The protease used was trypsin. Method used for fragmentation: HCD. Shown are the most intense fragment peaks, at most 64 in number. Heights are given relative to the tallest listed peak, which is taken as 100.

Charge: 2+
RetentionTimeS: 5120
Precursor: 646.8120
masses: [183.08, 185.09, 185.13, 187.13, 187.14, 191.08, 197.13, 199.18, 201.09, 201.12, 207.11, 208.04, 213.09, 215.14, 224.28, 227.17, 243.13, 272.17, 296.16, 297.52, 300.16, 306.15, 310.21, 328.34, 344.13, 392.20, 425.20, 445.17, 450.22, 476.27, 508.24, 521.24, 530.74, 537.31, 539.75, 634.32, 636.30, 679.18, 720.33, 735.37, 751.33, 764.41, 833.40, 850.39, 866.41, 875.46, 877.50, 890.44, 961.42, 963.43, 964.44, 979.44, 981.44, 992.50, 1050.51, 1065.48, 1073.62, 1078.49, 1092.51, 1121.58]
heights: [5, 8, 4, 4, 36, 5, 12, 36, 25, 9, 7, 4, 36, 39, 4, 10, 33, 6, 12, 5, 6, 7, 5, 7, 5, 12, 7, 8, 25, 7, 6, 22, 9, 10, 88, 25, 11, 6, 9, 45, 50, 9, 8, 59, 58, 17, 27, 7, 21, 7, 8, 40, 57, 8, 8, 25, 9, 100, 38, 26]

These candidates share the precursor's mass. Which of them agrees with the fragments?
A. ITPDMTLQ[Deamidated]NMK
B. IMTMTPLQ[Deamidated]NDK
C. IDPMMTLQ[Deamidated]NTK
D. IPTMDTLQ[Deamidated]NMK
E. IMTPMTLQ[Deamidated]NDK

The answer is A.

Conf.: 95%
Assigned peaks: 185.09 int. PD-CO; 187.14 a2; 197.13 b2-H2O; 213.09 int. PD; 215.14 b2; 243.13 int. LQ[Deamidated]; 344.13 int. PDM; 392.20 y3; 425.20 y7-NH3++; 445.17 int. TPDM; 521.24 y4; 530.74 y9-H2O++; 539.75 y9++; 634.32 y5; 735.37 y6; 866.41 y7; 963.43 y8-H2O; 964.44 y8-H2O isotope; 981.44 y8; 1078.49 y9